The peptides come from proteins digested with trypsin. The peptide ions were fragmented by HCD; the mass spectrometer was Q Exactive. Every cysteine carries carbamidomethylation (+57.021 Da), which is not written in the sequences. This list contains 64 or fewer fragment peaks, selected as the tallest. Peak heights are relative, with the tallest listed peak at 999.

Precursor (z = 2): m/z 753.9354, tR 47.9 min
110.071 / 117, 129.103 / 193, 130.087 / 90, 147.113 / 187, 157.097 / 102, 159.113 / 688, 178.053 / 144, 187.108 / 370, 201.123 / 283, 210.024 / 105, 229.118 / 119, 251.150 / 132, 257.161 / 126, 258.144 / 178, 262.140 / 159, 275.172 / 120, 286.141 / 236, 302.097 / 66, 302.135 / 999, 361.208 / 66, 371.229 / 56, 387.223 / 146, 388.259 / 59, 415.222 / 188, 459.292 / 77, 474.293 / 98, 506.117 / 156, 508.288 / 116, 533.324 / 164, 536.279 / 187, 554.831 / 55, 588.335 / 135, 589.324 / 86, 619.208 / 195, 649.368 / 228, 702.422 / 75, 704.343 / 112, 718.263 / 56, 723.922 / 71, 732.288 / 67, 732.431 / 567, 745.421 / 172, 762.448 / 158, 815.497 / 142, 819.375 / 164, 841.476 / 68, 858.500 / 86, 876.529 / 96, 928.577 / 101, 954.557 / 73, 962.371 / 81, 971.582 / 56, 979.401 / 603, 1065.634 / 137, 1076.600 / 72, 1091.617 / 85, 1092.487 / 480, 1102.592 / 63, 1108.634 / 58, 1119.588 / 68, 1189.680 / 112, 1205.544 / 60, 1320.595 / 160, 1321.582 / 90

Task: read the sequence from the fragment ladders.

The precursor sits at m/z 753.9354 with charge 2+, so the neutral mass is 1505.856 Da.

y series, C-terminal residue first, counted from water plus a proton (19.018):
y1 147.113: +128.095 = K
y2 275.172: +128.059 = Q
y3 388.259: +113.087 = L/I
y4 459.292: +71.033 = A
y5 588.335: +129.043 = E
y6 745.421: +157.086 = R(+0.98)
y7 858.500: +113.079 = L/I
y8 971.582: +113.082 = L/I
y9 1108.634: +137.052 = H
Step from the final y ion to the whole peptide (MH+): 398.23 = a gap, left open

The b series is read from the N-terminus and starts from a proton (1.007):
b? 157.097: +156.090 = a gap, perhaps R, or G + V
b? 286.141: +129.044 = E
b? 536.279: +250.138 = a gap, perhaps H + L/I
b? 649.368: +113.089 = L/I
b? 762.448: +113.080 = L/I

b 286.141 plus y 1108.634 differs from the neutral mass plus two protons by 113.10 = L/I

Sequence with mass gaps: (156.090 Da)ELHLLR(+0.98)EALQK. L stands for leucine or isoleucine, which have the same mass.

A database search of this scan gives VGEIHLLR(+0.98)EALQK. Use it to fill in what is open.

- VG: calculated 156.090, observed 156.090
Its calculated mass is 1505.857 Da, and the precursor gives 1505.856.

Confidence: 90%
Ion assignments: 110.07 -> imm. H, 129.10 -> a(2), 130.09 -> y(1)-NH3, 147.11 -> y(1), 157.10 -> b(2), 257.16 -> y(2)-H2O, 258.14 -> a(3), 275.17 -> y(2), 286.14 -> b(3), 371.23 -> y(3)-NH3, 388.26 -> y(3), 459.29 -> y(4), 508.29 -> a(5), 536.28 -> b(5), 554.83 -> y(9)++, 588.34 -> y(5), 649.37 -> b(6), 745.42 -> y(6), 762.45 -> b(7), 841.48 -> y(7)-NH3, 858.50 -> y(7), 954.56 -> y(8)-NH3, 971.58 -> y(8), 1091.62 -> y(9)-NH3, 1102.59 -> b(10)-NH3, 1108.63 -> y(9)